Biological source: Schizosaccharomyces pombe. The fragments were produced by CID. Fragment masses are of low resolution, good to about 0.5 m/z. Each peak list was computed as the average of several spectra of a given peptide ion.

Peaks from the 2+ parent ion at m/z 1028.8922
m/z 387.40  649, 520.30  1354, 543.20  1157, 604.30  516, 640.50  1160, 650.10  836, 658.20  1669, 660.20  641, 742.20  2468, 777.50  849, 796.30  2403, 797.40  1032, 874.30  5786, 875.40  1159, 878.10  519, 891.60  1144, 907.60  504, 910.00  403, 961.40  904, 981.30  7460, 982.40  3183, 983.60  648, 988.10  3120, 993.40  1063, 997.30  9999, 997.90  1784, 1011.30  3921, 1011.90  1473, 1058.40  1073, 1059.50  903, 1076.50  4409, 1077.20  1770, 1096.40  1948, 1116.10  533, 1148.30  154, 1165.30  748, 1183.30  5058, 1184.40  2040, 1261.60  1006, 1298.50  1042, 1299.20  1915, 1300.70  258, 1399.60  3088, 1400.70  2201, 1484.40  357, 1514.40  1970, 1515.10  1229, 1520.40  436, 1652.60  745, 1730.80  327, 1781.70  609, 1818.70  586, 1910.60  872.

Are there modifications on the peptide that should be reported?
Yes, it carries oxidation on M14.

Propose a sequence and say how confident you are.
APASSEDTDSDGQM(ox)EDEEK, 99%

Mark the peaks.
520.30 y4, 543.20 b6, 650.10 y11 2+, 658.20 b7, 796.30 y6, 797.40 y6 isotope, 874.30 b9, 875.40 b9 isotope, 961.40 b10, 981.30 y8, 982.40 y8 isotope, 993.40 y18 2+, 1058.40 b11-H2O, 1059.50 b11-H2O isotope, 1076.50 b11, 1096.40 y9, 1165.30 y10-H2O, 1183.30 y10, 1184.40 y10 isotope, 1261.60 b13, 1298.50 y11, 1399.60 y12, 1400.70 y12 isotope, 1514.40 y13, 1520.40 b15-NH3, 1652.60 b16, 1781.70 b17, 1910.60 b18